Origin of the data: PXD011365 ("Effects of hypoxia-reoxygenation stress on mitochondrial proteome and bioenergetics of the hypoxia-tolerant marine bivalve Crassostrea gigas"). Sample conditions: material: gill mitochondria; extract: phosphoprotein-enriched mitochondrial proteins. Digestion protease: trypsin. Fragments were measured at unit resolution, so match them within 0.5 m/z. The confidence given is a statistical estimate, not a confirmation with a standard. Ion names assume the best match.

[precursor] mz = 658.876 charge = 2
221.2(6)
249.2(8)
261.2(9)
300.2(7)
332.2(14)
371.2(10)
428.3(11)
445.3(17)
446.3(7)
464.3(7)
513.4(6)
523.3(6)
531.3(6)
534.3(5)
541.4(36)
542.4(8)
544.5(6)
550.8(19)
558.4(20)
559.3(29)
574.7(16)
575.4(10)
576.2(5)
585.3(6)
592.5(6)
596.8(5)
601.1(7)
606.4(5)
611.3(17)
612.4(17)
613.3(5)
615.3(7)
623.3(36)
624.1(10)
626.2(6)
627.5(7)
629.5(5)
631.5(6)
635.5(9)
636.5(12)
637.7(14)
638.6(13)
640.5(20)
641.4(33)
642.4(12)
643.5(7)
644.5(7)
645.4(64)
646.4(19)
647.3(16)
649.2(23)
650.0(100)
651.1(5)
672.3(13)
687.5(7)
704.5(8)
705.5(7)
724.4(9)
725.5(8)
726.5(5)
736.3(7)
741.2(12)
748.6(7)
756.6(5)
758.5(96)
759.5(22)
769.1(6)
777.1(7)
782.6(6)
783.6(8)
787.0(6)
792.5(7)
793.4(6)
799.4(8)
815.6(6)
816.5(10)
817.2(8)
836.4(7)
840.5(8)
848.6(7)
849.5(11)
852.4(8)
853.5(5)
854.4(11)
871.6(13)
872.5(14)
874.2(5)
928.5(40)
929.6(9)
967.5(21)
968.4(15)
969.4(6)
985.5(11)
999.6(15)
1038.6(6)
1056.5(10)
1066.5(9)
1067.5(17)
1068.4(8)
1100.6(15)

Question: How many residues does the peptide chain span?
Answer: Its length is 14 residues.

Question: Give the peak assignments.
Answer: y3 = 261.2 | y4 = 332.2 | y5 = 445.3 | y6 = 558.4 | y7 = 645.4 | y8 = 758.5 | y9 = 871.6 | y10 = 928.5 | y11 = 999.6 | y12 = 1100.6 | b6 = 559.3 | b7 = 672.3 | b9 = 872.5 | b10 = 985.5 | b11 = 1056.5 | y7-H2O = 627.5 | b3-H2O = 300.2 | b9-H2O = 854.4 | b11-H2O = 1038.6 | a6 = 531.3 | y5-NH3 or b5-H2O = 428.3 | b6-H2O or y6-NH3 = 541.4 | precursor-H2O++ = 650.0 | y7 M+1 = 646.4 | y10 M+1 = 929.6

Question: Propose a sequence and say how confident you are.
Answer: SETAGILSLIAGGK (prob. 99%)

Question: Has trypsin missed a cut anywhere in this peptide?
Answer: None.

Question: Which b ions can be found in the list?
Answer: b6, b7, b9, b10 and b11.